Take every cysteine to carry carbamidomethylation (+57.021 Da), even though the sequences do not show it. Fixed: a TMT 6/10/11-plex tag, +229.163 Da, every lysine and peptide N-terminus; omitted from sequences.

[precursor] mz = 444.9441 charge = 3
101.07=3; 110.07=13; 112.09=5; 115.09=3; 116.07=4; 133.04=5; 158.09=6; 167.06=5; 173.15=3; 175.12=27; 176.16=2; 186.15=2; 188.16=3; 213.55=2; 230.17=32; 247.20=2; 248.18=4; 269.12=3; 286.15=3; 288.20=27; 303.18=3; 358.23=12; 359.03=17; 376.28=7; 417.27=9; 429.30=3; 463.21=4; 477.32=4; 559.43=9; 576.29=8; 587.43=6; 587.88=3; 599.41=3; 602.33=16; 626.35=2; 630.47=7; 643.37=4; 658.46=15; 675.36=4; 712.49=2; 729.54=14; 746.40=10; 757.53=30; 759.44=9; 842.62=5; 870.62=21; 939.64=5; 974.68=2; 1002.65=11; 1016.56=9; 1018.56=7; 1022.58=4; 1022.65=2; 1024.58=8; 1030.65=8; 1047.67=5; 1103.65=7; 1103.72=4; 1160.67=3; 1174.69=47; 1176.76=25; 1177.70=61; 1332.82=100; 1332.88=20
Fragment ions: y1 +R (175.12) | y2 +Q (303.18) | y3 +C (463.21) | y4 +L (576.29) | y5 +V (675.36) | y6 +A (746.40) | b1 +K (587.43) | b2 +A (658.46) | b3 +V (757.53) | b4 +L (870.62) | b5 +C (1030.65) | y1-NH3 (158.09) | y2-NH3 (286.15) | a1 (559.43) | a2 (630.47) | a3 (729.54) | a4 (842.62) | a5 (1002.65) | parent (1332.82) | immonium Q (101.07) | immonium R-NH3 (112.09) | immonium C(cam) (133.04) | tag ion (230.17)
Candidate: KAVLCQR
Conf.: secure
Competing matches: none close
Molecular formula: C52[13C]8H107N15[15N]2O14S
Calculated mass: 1331.8113 Da
Mass error: -0.6 ppm
Backbone bonds with an ion: 6 of 6
Protein: Guanine nucleotide exchange factor MSS4 (RABIF, P47224)
Order not fixed by the main ion series: none

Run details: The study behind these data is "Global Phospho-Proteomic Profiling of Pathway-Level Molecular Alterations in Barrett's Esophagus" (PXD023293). Species of origin: Homo sapiens. Conditions of this sample: material: esophageal biopsy; multiplexed: Barrett's esophagus, paired adjacent normal and non-Barrett's control biopsies. Digestion protease: trypsin. The mass spectrometer used for acquisition was Q Exactive HF-X. Fragment peaks have been charge-reduced to 1+ wherever their charge could be determined.